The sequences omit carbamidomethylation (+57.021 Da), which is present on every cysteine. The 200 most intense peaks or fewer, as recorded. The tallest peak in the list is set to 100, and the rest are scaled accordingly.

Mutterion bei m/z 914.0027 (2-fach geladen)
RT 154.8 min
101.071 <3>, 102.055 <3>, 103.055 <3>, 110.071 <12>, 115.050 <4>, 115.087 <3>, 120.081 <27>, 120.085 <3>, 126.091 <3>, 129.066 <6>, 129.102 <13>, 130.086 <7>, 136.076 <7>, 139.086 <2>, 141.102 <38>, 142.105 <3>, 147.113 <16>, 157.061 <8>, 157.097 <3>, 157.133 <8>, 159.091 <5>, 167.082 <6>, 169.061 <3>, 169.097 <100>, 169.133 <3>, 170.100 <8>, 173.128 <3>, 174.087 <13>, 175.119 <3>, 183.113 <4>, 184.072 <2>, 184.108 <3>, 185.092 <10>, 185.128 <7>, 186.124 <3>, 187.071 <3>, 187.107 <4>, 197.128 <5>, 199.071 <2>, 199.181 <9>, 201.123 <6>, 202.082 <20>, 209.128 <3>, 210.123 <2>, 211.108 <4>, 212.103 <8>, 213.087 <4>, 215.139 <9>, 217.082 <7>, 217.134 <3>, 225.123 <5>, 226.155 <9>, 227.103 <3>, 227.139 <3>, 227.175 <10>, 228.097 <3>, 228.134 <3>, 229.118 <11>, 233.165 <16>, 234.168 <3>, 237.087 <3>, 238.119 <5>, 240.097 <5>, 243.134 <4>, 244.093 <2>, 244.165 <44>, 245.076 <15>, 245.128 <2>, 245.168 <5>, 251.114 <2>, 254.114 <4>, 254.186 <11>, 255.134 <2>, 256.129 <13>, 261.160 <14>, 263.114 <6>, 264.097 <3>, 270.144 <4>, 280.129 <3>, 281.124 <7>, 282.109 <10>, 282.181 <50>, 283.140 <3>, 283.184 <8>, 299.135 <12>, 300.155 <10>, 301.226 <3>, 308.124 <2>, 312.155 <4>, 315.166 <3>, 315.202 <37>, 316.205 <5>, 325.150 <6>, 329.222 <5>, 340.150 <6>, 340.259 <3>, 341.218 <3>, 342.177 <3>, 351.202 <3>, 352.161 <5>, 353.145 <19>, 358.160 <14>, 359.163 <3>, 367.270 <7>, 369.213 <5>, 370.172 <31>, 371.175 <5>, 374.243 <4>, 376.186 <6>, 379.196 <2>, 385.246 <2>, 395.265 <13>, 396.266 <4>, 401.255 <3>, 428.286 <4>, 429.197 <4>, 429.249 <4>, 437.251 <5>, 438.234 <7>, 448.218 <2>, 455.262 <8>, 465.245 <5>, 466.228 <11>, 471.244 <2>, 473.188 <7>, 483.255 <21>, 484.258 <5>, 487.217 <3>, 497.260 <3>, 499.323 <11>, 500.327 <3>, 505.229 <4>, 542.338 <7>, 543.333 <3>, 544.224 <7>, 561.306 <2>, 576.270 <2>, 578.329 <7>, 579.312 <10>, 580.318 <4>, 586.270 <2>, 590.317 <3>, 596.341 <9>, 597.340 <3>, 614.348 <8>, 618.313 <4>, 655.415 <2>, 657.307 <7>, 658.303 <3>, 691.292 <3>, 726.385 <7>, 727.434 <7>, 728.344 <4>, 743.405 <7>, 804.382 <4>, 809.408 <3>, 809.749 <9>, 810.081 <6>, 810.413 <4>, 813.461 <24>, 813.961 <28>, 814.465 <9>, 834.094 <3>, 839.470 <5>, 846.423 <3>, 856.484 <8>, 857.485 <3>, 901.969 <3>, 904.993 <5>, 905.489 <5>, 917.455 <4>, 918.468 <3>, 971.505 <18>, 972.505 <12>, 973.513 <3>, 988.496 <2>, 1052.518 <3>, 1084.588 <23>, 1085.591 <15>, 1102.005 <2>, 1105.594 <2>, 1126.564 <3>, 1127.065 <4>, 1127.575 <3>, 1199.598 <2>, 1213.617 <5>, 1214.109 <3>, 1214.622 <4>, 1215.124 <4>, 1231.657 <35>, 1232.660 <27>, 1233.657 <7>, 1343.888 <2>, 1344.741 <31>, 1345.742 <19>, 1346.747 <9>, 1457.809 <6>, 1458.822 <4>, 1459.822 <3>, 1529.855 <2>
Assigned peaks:
  147.113 y1 +K
  244.165 y2 +P
  315.202 y3 +A
  428.286 y4 +I
  499.323 y5 +A
  614.348 y6 +D
  727.434 y7 +L
  1084.588 y10 +IDE
  1231.657 y11 +F
  1344.741 y12 +L
  813.461 y15(2+) +PAI
  202.082 b2 +NS
  299.135 b3 +P
  370.172 b4 +A
  483.255 b5 +I
  596.341 b6 +L
  743.405 b7 +F
  856.484 b8 +I
  129.102 y1-18
  130.086 y1-17
  226.155 y2-18
  227.139 y2-17
  184.072 b2-18
  281.124 b3-18
  282.109 b3-17
  352.161 b4-18
  353.145 b4-17
  465.245 b5-18
  466.228 b5-17
  578.329 b6-18
  579.312 b6-17
  726.385 b7-17
  839.470 b8-17
  174.087 a2
  342.177 a4
  455.262 a5
  904.993 precursor-18(2+)
  141.102 internal PA-28
  157.097 internal SP-28
  157.133 internal AI-28
  167.082 internal SP-18
  169.097 internal PA
  185.092 internal SP
  185.128 internal AI
  187.071 internal DA
  199.181 internal IL-28
  201.123 internal ID-28
  215.139 internal EL-28
  217.082 internal DE-28
  225.123 internal EL-18
  227.175 internal IL
  229.118 internal ID
  233.165 internal LF-28
  238.119 internal SPA-18
  243.134 internal EL
  245.076 internal DE
  256.129 internal SPA
  261.160 internal LF
  282.181 internal PAI
  300.155 internal LDA
  340.150 internal IDE-18
  358.160 internal IDE
  369.213 internal SPAI
  374.243 internal ILF
  376.186 internal FID
  395.265 internal PAIL
  429.197 internal ELDA
  471.244 internal IDEL
  473.188 internal DELD
  505.229 internal FIDE
  655.415 internal PAILFI
  102.055 Imm-E
  120.081 Imm-F
  142.105 internal PA-28 M+1
  170.100 internal PA M+1
  234.168 internal LF-28 M+1
  245.168 y2 M+1
  283.184 internal PAI M+1
  316.205 y3 M+1
  359.163 internal IDE M+1
  371.175 b4 M+1
  396.266 internal PAIL M+1
  484.258 b5 M+1
  500.327 y5 M+1
  580.318 b6-17 M+1
  597.340 b6 M+1
  813.961 y15(2+) M+1
  814.465 y15(2+) M+2
  857.485 b8 M+1
  905.489 precursor-18(2+) M+1
  1085.591 y10 M+1
  1232.660 y11 M+1
  1233.657 y11 M+2
  1345.742 y12 M+1
  1346.747 y12 M+2
Rank 1: NSPAILFIDELDAIAPK [0.99]
Modified residues: none
Theoretical neutral mass: 1825.9826 Da
Precursor mass error: +4.5 ppm
Explained intensity: 73%
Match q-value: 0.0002
From protein: vesicle-fusing ATPase (Bm1994, A0A0J9XXY9)
Organism: Brugia malayi
Order not shown by the fragments: N1-S2, D9-E10

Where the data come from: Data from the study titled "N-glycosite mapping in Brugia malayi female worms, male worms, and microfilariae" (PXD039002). The biological source of the sample is Brugia malayi. Sample details: material: microfilariae; time: microfilariae; treatment: PNGase F deglycosylation in 18O water; extract: total tryptic peptides (no enrichment). Protease used: trypsin. Acquired on Q Exactive with HCD.